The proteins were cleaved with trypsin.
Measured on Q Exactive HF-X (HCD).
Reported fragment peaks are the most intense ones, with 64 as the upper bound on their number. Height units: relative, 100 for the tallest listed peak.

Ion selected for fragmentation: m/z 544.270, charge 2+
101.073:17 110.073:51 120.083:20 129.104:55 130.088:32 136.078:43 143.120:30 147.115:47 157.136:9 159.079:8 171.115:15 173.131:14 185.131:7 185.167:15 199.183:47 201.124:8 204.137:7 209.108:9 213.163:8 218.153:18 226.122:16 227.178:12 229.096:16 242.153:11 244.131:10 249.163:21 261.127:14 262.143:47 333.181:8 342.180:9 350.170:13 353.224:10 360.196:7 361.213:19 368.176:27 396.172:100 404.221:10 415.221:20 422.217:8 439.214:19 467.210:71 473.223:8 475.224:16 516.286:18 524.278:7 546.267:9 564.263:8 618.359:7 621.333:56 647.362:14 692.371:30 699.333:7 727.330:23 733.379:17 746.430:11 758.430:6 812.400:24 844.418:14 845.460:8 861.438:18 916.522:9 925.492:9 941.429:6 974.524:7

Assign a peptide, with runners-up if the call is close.
(pyro)-QFHAPYVDK (secure, 99%)

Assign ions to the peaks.
b3 = 396.17 | b4 = 467.21 | y5 = 621.33 | y1-H2O = 129.10 | imm. H = 110.07 | y1 = 147.12 | y2 = 262.14 | imm. Y = 136.08 | y1-NH3 = 130.09 | y6 = 692.37 | a3 = 368.18 | y7-NH3 = 812.40 | b6 = 727.33 | y7(2+) = 415.22 | imm. F = 120.08 | a4 = 439.21 | y3 = 361.21 | imm. Q = 101.07 | int(PYVD) = 475.22 | int(PY) = 261.13 | y2-H2O = 244.13 | int(HA) = 209.11 | b5 = 564.26 | a6 = 699.33 | int(PYV) = 360.20 | y4 = 524.28 | b8 = 941.43
Probable second peptide in the scan: LLQDTLADAK, charge 2, m/z 544.31; its peaks: y2 = 218.15 | b2 = 227.18 | y3 = 333.18 | y4 = 404.22 | y7 = 733.38 | y8 = 861.44 | y9 = 974.52